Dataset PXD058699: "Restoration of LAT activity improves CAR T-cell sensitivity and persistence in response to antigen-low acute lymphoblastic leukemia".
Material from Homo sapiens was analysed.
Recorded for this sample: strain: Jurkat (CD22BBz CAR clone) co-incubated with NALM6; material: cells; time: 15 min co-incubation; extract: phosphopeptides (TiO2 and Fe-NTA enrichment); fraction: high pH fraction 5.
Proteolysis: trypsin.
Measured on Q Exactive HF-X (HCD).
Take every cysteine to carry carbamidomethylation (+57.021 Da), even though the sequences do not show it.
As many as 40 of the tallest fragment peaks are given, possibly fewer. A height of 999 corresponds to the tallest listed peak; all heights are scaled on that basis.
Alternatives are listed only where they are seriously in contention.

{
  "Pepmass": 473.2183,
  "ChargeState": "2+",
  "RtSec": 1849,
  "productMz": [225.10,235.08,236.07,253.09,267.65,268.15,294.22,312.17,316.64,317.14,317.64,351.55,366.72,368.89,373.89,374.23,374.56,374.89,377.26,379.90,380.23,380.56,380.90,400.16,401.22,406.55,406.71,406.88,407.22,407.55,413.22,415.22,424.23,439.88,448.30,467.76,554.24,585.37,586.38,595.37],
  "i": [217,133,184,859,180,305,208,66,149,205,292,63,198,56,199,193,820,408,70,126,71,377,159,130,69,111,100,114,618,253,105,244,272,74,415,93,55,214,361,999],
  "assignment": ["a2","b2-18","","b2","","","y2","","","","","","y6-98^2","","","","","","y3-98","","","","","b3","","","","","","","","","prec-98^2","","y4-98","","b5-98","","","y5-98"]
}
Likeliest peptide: DHFAT(ph)IR(+6), 0.99
Chemical formula: C32[13C]6H59N12O14P; Theoretical neutral mass: 944.4213 Da; Mass error: +0.8 ppm; From protein: Serine/threonine-protein kinase TAO2 (TAOK2, Q9UL54); Location: 464-470; Observed mass: 944.422 Da; Residues whose order the peaks leave open: D1-H2, A4-T5, I6-R7